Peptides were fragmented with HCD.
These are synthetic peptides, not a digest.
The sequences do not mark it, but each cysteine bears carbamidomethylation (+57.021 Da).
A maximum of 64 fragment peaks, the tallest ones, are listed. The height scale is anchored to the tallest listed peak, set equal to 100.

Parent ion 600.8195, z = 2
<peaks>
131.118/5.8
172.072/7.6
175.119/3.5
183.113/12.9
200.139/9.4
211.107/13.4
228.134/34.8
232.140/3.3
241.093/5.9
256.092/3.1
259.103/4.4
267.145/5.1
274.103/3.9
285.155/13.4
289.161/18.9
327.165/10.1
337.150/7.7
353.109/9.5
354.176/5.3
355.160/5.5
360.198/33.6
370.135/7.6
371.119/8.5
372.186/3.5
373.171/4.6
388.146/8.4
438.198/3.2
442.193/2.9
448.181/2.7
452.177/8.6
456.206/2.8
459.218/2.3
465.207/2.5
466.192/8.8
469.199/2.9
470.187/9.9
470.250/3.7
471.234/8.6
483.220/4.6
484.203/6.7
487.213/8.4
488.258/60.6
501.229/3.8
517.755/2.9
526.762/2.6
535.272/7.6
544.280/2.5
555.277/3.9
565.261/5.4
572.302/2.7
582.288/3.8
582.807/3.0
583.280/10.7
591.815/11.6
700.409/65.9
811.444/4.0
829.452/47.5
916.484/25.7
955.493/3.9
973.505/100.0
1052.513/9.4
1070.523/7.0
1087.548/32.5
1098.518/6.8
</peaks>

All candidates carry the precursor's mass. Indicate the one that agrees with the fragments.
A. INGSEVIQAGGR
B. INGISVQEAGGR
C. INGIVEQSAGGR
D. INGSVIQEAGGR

Best fit: A
How many b and y ions match? 15 for A, 10 for B, 10 for C and 12 for D.

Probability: 0.99
Annotation:
mz,ion
172.072,NG internal
175.119,y1
200.139,a2
211.107,b2-NH3
228.134,b2
232.140,y2
241.093,NGS-H2O internal
256.092,GSE-H2O internal
259.103,NGS internal
267.145,b3-H2O
274.103,GSE internal
285.155,b3
289.161,y3
354.176,b4-H2O
355.160,b4-NH3
360.198,y4
372.186,b4
373.171,GSEV internal
388.146,NGSE internal
471.234,y5-NH3
483.220,b5-H2O
484.203,b5-NH3
488.258,y5
501.229,b5
535.272,y11-H2O++
544.280,y11++
582.288,b6-H2O
591.815,precursor-H2O++
700.409,y7
811.444,y8-H2O
829.452,y8
916.484,y9
955.493,y10-H2O
973.505,y10
1070.523,y11-NH3
1087.548,y11